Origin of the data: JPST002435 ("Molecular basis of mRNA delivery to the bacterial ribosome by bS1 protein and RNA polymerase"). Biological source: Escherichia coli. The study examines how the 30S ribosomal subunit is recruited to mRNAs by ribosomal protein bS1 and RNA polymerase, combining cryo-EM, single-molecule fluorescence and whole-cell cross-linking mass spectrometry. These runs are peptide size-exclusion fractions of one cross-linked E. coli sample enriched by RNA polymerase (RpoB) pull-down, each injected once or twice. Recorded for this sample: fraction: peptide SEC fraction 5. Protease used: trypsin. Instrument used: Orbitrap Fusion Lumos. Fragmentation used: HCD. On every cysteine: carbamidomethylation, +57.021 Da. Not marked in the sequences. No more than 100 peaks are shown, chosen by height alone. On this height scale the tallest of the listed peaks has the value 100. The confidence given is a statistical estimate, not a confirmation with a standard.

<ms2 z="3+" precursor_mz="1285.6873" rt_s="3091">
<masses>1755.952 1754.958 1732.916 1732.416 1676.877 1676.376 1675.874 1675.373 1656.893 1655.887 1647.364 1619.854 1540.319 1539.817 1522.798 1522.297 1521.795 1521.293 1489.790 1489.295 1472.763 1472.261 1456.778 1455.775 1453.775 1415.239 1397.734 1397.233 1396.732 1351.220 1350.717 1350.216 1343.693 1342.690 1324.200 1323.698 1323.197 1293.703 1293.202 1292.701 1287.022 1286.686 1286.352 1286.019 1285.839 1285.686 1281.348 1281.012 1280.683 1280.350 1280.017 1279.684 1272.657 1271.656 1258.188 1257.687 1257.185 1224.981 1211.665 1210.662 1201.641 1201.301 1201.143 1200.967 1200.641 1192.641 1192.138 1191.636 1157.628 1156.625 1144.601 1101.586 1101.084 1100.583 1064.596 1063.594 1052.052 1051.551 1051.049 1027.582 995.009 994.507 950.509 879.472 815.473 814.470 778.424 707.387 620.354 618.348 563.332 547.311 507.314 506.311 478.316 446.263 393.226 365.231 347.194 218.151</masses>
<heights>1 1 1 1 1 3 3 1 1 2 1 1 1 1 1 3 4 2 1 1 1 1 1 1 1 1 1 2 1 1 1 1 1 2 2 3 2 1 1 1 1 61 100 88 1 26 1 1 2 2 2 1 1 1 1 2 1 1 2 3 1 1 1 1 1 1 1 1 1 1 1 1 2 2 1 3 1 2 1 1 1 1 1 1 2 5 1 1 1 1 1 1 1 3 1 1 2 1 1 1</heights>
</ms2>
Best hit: AIAHLGGSATAIFPAGGATGEHLVSLLADENVPVATVEAK (prob. 99%)
Modified residues: none
Precursor mass error: +4.8 ppm
Explained intensity: 96%
Protein's organism: Escherichia coli
Assigned peaks: 218.151 y2, 347.194 y3, 365.231 a4, 393.226 b4, 446.263 y4, 478.316 a5, 506.311 b5, 507.314 b5 13C, 547.311 y5, 563.332 b6, 618.348 y6, 620.354 b7, 707.387 b8, 778.424 b9, 814.470 y8, 815.473 y8 13C, 879.472 b10, 950.509 b11, 994.507 b22 2+, 995.009 b22 2+ 13C, 1027.582 y10, 1051.049 b23 2+, 1051.551 b23 2+ 13C, 1052.052 b23 2+ 13C2, 1063.594 b12, 1064.596 b12 13C, 1100.583 b24 2+, 1101.084 b24 2+ 13C, 1101.586 b24 2+ 13C2, 1156.625 y11, 1157.628 y11 13C, 1191.636 b26-H2O 2+, 1192.138 b26-H2O 2+ 13C, 1192.641 b26-H2O 2+ 13C2, 1200.641 b26 2+, 1201.143 b26 2+ 13C, 1201.641 b26 2+ 13C2, 1210.662 b13, 1211.665 b13 13C, 1257.185 b27 2+, 1257.687 b27 2+ 13C, 1258.188 b27 2+ 13C2, 1271.656 y12, 1272.657 y12 13C, 1279.684 precursor-H2O 3+, 1280.017 precursor-NH3 3+, 1280.350 precursor-NH3 3+ 13C, 1280.683 precursor-NH3 3+ 13C2, 1281.012 precursor-NH3 3+ 13C3, 1285.686 precursor 3+, 1286.019 precursor 3+ 13C, 1286.352 precursor 3+ 13C2, 1286.686 precursor 3+ 13C3, 1292.701 b28 2+, 1293.202 b28 2+ 13C, 1293.703 b28 2+ 13C2, 1323.197 y27 2+, 1323.698 y27 2+ 13C, 1324.200 y27 2+ 13C2, 1342.690 y13, 1343.693 y13 13C, 1350.216 b29 2+, 1350.717 b29 2+ 13C, 1351.220 b29 2+ 13C2, 1396.732 y28 2+, 1397.233 y28 2+ 13C, 1397.734 y28 2+ 13C2, 1455.775 y14, 1456.778 y14 13C, 1521.293 b32 2+, 1521.795 b32 2+ 13C, 1522.297 b32 2+ 13C2, 1522.798 b32 2+ 13C3, 1655.887 y16, 1656.893 y16 13C, 1675.373 y35 2+, 1675.874 y35 2+ 13C, 1676.376 y35 2+ 13C2, 1676.877 y35 2+ 13C3, 1754.958 y17, 1755.952 y17 13C